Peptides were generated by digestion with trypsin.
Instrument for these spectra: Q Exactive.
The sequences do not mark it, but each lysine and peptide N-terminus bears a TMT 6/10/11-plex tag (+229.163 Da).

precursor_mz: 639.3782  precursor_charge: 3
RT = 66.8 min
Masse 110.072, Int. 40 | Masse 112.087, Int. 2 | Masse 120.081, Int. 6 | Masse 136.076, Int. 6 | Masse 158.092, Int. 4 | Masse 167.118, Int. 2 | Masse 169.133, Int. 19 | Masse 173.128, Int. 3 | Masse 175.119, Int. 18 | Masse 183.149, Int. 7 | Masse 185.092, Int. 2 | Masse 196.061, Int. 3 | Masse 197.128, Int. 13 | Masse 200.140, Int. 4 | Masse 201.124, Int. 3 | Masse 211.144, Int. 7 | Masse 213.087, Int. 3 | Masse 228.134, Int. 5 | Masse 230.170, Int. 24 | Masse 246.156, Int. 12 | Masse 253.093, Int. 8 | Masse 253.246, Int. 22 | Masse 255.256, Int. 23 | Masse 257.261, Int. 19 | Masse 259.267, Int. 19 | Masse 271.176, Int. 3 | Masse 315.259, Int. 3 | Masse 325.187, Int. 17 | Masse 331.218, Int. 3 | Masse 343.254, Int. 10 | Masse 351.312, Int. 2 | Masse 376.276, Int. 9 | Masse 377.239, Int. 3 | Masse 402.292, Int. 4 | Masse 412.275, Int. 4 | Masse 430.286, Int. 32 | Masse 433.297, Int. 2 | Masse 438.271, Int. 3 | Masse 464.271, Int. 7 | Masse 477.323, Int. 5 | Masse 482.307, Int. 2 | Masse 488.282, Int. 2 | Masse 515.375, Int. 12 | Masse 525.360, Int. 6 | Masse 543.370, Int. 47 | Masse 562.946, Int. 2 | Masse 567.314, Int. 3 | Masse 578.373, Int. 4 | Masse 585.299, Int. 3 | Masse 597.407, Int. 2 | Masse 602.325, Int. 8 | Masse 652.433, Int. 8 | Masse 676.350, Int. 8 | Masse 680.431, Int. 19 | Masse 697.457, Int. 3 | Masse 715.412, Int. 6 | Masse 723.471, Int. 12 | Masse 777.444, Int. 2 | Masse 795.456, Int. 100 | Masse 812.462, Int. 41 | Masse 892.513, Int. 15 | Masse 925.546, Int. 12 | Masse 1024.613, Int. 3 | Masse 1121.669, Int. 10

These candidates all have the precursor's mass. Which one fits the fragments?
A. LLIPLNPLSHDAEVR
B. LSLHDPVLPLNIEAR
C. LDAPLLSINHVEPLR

Answer: B
Matched b and y fragment ions: 2 for A, 15 for B and 2 for C.

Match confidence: confident, 99%
Explained peaks:
795.456,b5
543.370,b3
812.462,y7
110.072,Imm-H
430.286,b2
230.170,tag ion
169.133,internal PV-28
680.431,b4
175.119,y1
325.187,internal PLN
892.513,b6
197.128,internal PV
925.546,y8
515.375,a3
246.156,y2
1121.669,y10
343.254,b1
652.433,a4
253.093,internal HD
602.325,y5
183.149,internal LP-28
211.144,internal LP
715.412,y6
525.360,b3-18
228.134,internal LN
200.140,internal LN-28
412.275,b2-18
402.292,a2
158.092,y1-17
438.271,internal LPLN
315.259,a1
1024.613,y9
213.087,internal DP
585.299,y5-17
567.314,internal PLNIE
173.128,internal SL-28
201.124,internal SL
777.444,b5-18
112.087,Imm-R-17
185.092,internal DP-28
488.282,y4